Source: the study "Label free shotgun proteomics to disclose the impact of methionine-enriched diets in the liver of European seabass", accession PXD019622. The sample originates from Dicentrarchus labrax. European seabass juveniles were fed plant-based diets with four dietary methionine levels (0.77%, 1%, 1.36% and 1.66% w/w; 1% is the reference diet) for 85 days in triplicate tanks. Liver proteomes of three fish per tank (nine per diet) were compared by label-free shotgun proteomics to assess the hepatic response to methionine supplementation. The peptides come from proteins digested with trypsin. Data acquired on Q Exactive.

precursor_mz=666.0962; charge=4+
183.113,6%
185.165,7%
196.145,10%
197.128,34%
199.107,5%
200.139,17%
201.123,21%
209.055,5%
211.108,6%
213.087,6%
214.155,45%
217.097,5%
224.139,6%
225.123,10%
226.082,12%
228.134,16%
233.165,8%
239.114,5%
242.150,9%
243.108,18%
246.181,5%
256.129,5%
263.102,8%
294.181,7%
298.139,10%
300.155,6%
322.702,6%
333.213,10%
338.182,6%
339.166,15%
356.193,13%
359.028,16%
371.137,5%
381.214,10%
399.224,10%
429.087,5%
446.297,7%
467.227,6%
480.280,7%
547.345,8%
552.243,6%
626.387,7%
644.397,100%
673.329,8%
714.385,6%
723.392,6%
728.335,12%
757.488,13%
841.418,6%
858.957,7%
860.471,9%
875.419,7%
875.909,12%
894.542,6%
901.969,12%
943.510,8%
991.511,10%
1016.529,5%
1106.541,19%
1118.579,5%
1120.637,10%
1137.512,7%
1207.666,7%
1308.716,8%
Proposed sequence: QINQFDLSGNVHTSPEHLPTLSVK (0.99)
Mods: none
Monoisotopic mass: 2660.3558 Da
Precursor mass error: -0.1 ppm
Backbone bonds with an ion: 14 of 23
Organism: Dicentrarchus labrax
Observed mass: 2660.356 Da
Residues whose order the peaks leave open: Q1-I2, Q4-L7, S8-V11, P15-E16, V23-K24
Peak labels:
246.181	y2
333.213	y3
446.297	y4
547.345	y5
644.397	y6
322.702	y6²⁺
757.488	y7
894.542	y8
1120.637	y10
1207.666	y11
1308.716	y12
723.392	y13²⁺
901.969	y17²⁺
242.150	b2
356.193	b3
673.329	b18³⁺
626.387	y6-H2O
714.385	y13-H2O²⁺
224.139	b2-H2O
225.123	b2-NH3
338.182	b3-H2O
339.166	b3-NH3
467.227	b4-NH3
728.335	b6-H2O
841.418	b7-H2O
875.419	b16-H2O²⁺
875.909	b16-NH3²⁺
214.155	a2
183.113	internal LS-H2O
199.107	internal PT
200.139	internal IN-CO
201.123	internal LS
228.134	internal IN
239.114	internal HT
243.108	internal NQ
263.102	internal FD
399.224	internal PTLS